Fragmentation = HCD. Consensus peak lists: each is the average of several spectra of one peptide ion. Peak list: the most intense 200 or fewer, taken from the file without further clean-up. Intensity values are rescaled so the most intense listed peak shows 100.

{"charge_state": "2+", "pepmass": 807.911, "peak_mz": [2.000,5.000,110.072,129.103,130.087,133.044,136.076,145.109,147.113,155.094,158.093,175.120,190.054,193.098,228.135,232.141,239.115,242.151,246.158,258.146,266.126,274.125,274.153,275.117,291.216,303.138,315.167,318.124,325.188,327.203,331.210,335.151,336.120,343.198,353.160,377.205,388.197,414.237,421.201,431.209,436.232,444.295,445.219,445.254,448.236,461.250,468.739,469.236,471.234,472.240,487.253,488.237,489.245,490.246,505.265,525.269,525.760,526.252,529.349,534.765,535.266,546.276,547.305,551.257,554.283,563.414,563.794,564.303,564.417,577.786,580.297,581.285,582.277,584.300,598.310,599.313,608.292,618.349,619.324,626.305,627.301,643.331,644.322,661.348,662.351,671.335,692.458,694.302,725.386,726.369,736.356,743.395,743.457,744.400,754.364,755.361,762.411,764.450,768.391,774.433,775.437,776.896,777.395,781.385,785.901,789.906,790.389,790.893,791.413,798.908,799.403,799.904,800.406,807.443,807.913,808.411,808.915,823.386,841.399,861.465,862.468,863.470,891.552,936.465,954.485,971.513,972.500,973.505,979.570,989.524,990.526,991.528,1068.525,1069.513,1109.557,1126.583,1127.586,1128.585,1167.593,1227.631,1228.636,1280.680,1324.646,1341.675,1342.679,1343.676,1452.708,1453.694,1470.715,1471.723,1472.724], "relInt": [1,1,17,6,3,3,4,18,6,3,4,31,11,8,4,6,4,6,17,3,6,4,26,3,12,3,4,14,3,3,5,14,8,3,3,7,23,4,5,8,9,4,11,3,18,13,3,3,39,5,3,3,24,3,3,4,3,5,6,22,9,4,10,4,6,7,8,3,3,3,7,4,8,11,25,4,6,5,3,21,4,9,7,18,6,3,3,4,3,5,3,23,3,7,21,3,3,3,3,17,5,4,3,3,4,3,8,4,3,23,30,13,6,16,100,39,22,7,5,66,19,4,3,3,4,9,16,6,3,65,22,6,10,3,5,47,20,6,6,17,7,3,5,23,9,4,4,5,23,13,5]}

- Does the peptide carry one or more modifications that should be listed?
  Yes, namely an iTRAQ 4-plex tag on the N-terminus and carbamidomethylation on C11.

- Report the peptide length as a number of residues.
  The peptide has 12 residues.

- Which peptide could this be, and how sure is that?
  [+144.1021]-ENTHQSLNVLC[+57.0215]R, probability 0.99

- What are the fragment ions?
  [(110.072, "immonium H"), (133.044, "immonium C(cam)"), (145.109, "intact tag"), (158.093, "y1-NH3"), (175.120, "y1"), (228.135, "internal LN"), (239.115, "internal TH"), (246.158, "a1"), (266.126, "internal HQ"), (274.125, "internal LC[+57.0215]"), (274.153, "b1"), (315.167, "internal SLN"), (318.124, "y2-NH3"), (327.203, "internal LNV"), (335.151, "y2"), (353.160, "internal NTH"), (388.197, "b2"), (414.237, "internal SLNV"), (421.201, "b6^2"), (431.209, "y3-NH3"), (448.236, "y3"), (461.250, "a3"), (468.739, "b7-H2O^2"), (469.236, "b7-H2O^2 iso1"), (471.234, "b3-H2O"), (472.240, "b3-H2O iso1"), (489.245, "b3"), (490.246, "b3 iso1"), (525.760, "b8-H2O^2"), (526.252, "b8-NH3^2"), (534.765, "b8^2"), (535.266, "b8^2 iso1"), (547.305, "y4"), (563.794, "y9^2"), (564.303, "y9^2 iso1"), (584.300, "b9^2"), (598.310, "a4"), (599.313, "a4 iso1"), (608.292, "b4-H2O"), (626.305, "b4"), (627.301, "b4 iso1"), (644.322, "y5-NH3"), (661.348, "y5"), (662.351, "y5 iso1"), (671.335, "y11^2"), (726.369, "a5"), (736.356, "b5-H2O"), (754.364, "b5"), (755.361, "b5 iso1"), (774.433, "y6"), (775.437, "y6 iso1"), (798.908, "parent-H2O^2"), (799.403, "parent-NH3^2"), (799.904, "parent-NH3^2 iso1"), (800.406, "parent-NH3^2 iso2"), (807.913, "parent^2"), (808.411, "parent^2 iso1"), (808.915, "parent^2 iso2"), (823.386, "b6-H2O"), (841.399, "b6"), (861.465, "y7"), (862.468, "y7 iso1"), (863.470, "y7 iso2"), (936.465, "b7-H2O"), (954.485, "b7"), (971.513, "y8-H2O"), (972.500, "y8-NH3"), (973.505, "y8-NH3 iso1"), (989.524, "y8"), (990.526, "y8 iso1"), (991.528, "y8 iso2"), (1068.525, "b8"), (1069.513, "b8 iso1"), (1109.557, "y9-NH3"), (1126.583, "y9"), (1127.586, "y9 iso1"), (1128.585, "y9 iso2"), (1167.593, "b9"), (1227.631, "y10"), (1228.636, "y10 iso1"), (1280.680, "b10"), (1324.646, "y11-NH3"), (1341.675, "y11"), (1342.679, "y11 iso1"), (1343.676, "y11 iso2")]

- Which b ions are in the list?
  b1, b2, b3, b4, b5, b6, b7, b8, b9 and b10.

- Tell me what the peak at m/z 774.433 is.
  Identity of m/z 774.433: y6 - the last 6 residues (LNVLCR), charge 1+.

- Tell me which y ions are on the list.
  y1, y2, y3, y4, y5, y6, y7, y8, y9, y10 and y11.